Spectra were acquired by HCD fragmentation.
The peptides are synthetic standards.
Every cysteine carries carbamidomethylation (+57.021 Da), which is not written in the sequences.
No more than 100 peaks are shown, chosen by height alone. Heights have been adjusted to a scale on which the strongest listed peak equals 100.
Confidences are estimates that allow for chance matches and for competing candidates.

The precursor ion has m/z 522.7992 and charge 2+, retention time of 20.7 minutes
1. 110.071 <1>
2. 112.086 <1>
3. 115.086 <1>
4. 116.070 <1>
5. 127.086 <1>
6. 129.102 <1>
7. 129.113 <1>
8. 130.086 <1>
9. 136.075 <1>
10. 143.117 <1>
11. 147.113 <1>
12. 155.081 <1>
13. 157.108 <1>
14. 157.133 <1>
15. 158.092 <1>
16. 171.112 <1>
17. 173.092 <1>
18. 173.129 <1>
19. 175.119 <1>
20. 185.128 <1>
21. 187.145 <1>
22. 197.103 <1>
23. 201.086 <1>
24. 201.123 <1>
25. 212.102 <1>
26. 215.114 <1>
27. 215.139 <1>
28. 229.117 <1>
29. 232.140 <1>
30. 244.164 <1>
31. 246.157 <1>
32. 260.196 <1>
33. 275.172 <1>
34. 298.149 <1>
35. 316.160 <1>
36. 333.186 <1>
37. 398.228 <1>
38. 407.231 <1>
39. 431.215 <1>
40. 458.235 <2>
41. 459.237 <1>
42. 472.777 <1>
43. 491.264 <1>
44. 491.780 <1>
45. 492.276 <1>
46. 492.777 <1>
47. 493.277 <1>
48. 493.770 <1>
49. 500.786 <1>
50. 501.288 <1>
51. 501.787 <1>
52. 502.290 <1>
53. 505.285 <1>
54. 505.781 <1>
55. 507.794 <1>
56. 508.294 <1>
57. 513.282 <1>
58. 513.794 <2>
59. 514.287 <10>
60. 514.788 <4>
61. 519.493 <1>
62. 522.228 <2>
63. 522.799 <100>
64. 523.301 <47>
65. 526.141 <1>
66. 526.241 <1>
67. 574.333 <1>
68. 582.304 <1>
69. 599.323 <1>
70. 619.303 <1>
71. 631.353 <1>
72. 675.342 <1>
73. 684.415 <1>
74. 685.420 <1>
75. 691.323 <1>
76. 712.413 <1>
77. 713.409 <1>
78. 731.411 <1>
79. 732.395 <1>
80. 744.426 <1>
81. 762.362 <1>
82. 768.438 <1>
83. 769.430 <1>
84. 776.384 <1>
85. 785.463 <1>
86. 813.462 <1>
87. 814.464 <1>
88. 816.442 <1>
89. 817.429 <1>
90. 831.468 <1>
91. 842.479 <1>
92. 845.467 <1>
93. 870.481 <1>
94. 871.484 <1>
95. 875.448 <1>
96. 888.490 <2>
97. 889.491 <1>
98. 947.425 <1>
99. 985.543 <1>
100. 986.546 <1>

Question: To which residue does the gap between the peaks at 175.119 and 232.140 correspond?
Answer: Gap of 57.021 observed, consistent with residue mass 57.021 for glycine (G).

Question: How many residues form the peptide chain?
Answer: The peptide is 11 residues long.

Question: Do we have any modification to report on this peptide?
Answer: No, there is none to report.

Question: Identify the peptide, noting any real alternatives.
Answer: RGSLGGALTGR, high

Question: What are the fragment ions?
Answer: 112.086 is immonium R-NH3; 129.113 is a1; 143.117 is internal LG-CO; 157.108 is y1-H2O; 157.133 is internal AL-CO; 158.092 is y1-NH3; 171.112 is internal LG; 173.129 is internal SL-CO; 175.119 is y1; 185.128 is internal AL; 187.145 is internal LT-CO; 197.103 is b2-NH3; 201.123 is internal SL; 215.114 is y2-NH3; 215.139 is internal LT; 232.140 is y2; 316.160 is y3-NH3; 333.186 is y3; 398.228 is b9-H2O²⁺; 407.231 is b9²⁺; 513.794 is prec-H2O²⁺; 514.287 is prec-NH3²⁺; 514.788 is prec-NH3²⁺ iso1; 522.799 is prec²⁺; 523.301 is prec²⁺ iso1; 574.333 is y6; 582.304 is b7-NH3; 599.323 is b7; 631.353 is y7; 684.415 is a8; 685.420 is a8 iso1; 712.413 is b8; 744.426 is y8; 785.463 is a9; 813.462 is b9; 814.464 is b9 iso1; 831.468 is y9; 842.479 is a10; 870.481 is b10; 871.484 is b10 iso1; 888.490 is y10; 889.491 is y10 iso1

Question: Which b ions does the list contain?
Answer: b7, b8, b9 and b10.

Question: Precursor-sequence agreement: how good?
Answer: The error is +0.2 ppm relative to the theoretical m/z of 522.7991.

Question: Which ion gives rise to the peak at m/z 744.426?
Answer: What appears at m/z 744.426 is y8, namely the last 8 residues (LGGALTGR), charge 1+.